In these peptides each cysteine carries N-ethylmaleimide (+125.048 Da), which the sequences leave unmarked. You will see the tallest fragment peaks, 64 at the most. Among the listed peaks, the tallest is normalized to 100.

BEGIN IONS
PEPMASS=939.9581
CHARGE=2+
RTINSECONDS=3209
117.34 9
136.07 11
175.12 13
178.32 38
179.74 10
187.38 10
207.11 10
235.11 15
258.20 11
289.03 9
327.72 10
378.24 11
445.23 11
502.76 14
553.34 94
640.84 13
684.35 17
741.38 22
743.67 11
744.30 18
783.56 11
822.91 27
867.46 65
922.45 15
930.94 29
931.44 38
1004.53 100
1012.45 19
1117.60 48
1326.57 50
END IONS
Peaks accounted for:
- y1 +R, 175.12
- y5, 553.34
- y8 +GQE, 867.46
- y9 +H, 1004.53
- y9++, 502.76
- y10 +I, 1117.60
- y11++ +Y, 640.84
- y12++ +S, 684.35
- y13++ +N, 741.38
- y14++ +Y, 822.91
- b2 +SF, 235.11
- b8, 1012.45
- b11 +GQE, 1326.57
- b6-H2O, 744.30
- a2, 207.11
- parent-H2O++, 930.94
- parent-NH3++, 931.44
- Imm-Y, 136.07
Candidate: SFYNSYIHGQEPPLAR, very strong, 99%
Modifications: none; Chemical formula: C86H123N23O25; Calculated monoisotopic mass: 1877.9060 Da; Matched intensity: 79%; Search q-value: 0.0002; Observed mass: 1877.902 Da; Order taken from the database: S1-F2, G9-E11, P12-A15

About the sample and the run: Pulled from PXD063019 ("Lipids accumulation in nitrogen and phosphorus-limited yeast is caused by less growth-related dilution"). Organisms in this study: Yarrowia lipolytica and Rhodotorula toruloides. Recorded for this sample: strain: IFO0880; material: cells; method: label-free data-dependent acquisition, Orbitrap Fusion Lumos. Proteins were digested with trypsin. Spectra were acquired by HCD fragmentation.